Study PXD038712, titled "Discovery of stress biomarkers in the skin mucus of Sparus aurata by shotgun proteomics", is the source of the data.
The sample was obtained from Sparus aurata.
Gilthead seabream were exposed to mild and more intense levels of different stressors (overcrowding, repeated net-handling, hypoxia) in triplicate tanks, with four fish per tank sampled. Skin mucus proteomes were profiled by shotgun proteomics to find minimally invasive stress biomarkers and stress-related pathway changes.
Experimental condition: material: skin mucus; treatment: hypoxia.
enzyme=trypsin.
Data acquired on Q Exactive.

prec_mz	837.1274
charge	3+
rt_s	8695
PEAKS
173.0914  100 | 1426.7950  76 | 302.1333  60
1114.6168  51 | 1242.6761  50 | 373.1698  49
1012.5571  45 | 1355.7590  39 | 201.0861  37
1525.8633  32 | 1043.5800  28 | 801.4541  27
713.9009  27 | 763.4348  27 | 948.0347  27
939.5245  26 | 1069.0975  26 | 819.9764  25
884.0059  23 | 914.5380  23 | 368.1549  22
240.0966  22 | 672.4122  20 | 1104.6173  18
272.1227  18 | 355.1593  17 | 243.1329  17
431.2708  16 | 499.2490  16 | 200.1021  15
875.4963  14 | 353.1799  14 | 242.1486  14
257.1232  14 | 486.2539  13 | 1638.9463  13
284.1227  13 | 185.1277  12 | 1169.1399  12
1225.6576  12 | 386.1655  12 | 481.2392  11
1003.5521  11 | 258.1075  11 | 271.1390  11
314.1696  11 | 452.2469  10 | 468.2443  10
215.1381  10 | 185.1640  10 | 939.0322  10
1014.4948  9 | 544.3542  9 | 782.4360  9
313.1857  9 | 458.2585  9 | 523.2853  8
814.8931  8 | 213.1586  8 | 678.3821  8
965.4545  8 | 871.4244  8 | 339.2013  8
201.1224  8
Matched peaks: 431.2708 is y3+; 544.3542 is y4+; 672.4122 is y5+; 801.4541 is y6+; 914.5380 is y7+; 1043.5800 is y8+; 1114.6168 is y9+; 1242.6761 is y10+; 1355.7590 is y11+; 678.3821 is y11++; 1426.7950 is y12+; 713.9009 is y12++; 1525.8633 is y13+; 763.4348 is y13++; 1638.9463 is y14+; 819.9764 is y14++; 884.0059 is y15++; 948.0347 is y16++; 1012.5571 is y17++; 1069.0975 is y18++; 1104.6173 is y19++; 1169.1399 is y20++; 173.0914 is b2+; 302.1333 is b3+; 373.1698 is b4+; 486.2539 is b5+; 1225.6576 is y10-NH3+; 875.4963 is y15-NH3++; 939.0322 is y16-H2O++; 939.5245 is y16-NH3++; 1003.5521 is y17-H2O++; 284.1227 is b3-H2O+; 355.1593 is b4-H2O+; 468.2443 is b5-H2O+; 458.2585 is a5+; 185.1277 is int AL; 185.1640 is int LV-CO; 200.1021 is int QA; 201.0861 is int AE; 213.1586 is int LV; 215.1381 is int LE-CO; 240.0966 is int EQ-H2O; 242.1486 is int QL; 243.1329 is int LE; 257.1232 is int QQ; 258.1075 is int EQ; 272.1227 is int AEA; 313.1857 is int ALQ; 314.1696 is int EAL; 368.1549 is int EQQ-H2O; 386.1655 is int EQQ; 499.2490 is int LEQQ
Candidate sequences:
1. TAEALEQQLVALQAEIEQLRQK (prob. 99%)
Formula: C108H185N31O37 | Calculated mass: 2508.3548 Da | Bonds covered: 18 of 21 | Source protein: Kinectin 1 (KTN1, A0A671USX8) | Residues: 821-842 | Protein's organism: Sparus aurata | Observed mass: 2508.360 Da | Order not fixed by the main ion series: T1-A2, R20-K22